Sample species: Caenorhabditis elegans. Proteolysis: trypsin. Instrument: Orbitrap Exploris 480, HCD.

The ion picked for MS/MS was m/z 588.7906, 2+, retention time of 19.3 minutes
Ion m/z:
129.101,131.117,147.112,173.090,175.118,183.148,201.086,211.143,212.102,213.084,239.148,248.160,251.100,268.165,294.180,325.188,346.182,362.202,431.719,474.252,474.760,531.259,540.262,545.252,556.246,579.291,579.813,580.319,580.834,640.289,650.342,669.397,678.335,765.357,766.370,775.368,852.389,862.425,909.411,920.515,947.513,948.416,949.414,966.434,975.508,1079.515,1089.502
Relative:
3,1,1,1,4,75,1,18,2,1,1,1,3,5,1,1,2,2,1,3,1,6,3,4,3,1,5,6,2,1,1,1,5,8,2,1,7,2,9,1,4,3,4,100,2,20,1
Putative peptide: PIGGSSFGQGNR
Assignment confidence: high, 99%
Alternatives: none close
Mods: none
Explained intensity: 82%
Cleavages seen: 9 of 11
Protein match: Transthyretin-like family protein (ttr-50, G5EE48)
Organism: Caenorhabditis elegans
Stretches of unproven order: G8-Q9, G10-N11
Identified fragments:
* 175.118 = y1
* 346.182 = y3
* 531.259 = y5
* 678.335 = y6
* 765.357 = y7
* 852.389 = y8
* 909.411 = y9
* 966.434 = y10
* 1079.515 = y11
* 540.262 = y11^2+
* 211.143 = b2
* 268.165 = b3
* 325.188 = b4
* 948.416 = y10-H2O
* 949.414 = y10-NH3
* 183.148 = a2